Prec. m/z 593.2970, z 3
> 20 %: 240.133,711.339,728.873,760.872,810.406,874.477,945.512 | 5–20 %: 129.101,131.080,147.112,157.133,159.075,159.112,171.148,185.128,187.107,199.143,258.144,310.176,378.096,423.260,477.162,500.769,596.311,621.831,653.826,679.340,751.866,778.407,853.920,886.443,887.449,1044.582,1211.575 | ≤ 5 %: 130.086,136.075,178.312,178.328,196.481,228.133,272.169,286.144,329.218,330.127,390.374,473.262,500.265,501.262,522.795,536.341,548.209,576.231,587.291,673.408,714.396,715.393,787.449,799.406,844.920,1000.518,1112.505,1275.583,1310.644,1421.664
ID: ASVVDDM(ox)VASNHLLYK
Probability: 99%
Alternative assignments: -
PTMs: oxidation on M7
Chemical formula: C77H124N20O26S
Calculated monoisotopic mass: 1776.8716 Da
Precursor error: -1.4 ppm
Share of listed intensity explained: 83%
Bond coverage: 15 of 15
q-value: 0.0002
Order not fixed by the main ion series: none
Identified fragments: 760.872: y13++, 711.339: y12++, 945.512: y8, 240.133: b3-H2O, 810.406: y14++, 874.477: y7, 728.873: y13-CH4SO++, 653.826: y11++, 1044.582: y9, 310.176: y2, 679.340: y12-CH4SO++, 171.148: int(VV-CO), 378.096: int(DDM(ox)), 159.075: b2, 159.112: int(SV-CO), 131.080: a2, 477.162: int(VDDM(ox)), 147.112: y1, 596.311: y10++, 423.260: y3, 778.407: y14-CH4SO++, 199.143: int(VV), 751.866: y13-H2O++, 853.920: y15++, 258.144: b3, 129.101: y1-H2O, 187.107: int(SV), 787.449: y6, 522.795: y9++, 536.341: y4, 844.920: y15-H2O++, 1421.664: y12, 330.127: int(VDD), 673.408: y5, 130.086: y1-NH3, 136.075: Y immonium, 587.291: parent-H2O+++, 473.262: y8++

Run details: Species in the dataset: Yarrowia lipolytica and Rhodotorula toruloides. Recorded for this sample: strain: IFO0880; material: cells; method: label-free data-dependent acquisition, Orbitrap Fusion Lumos. Enzyme used for proteolysis: trypsin. Precursor fragmentation: HCD.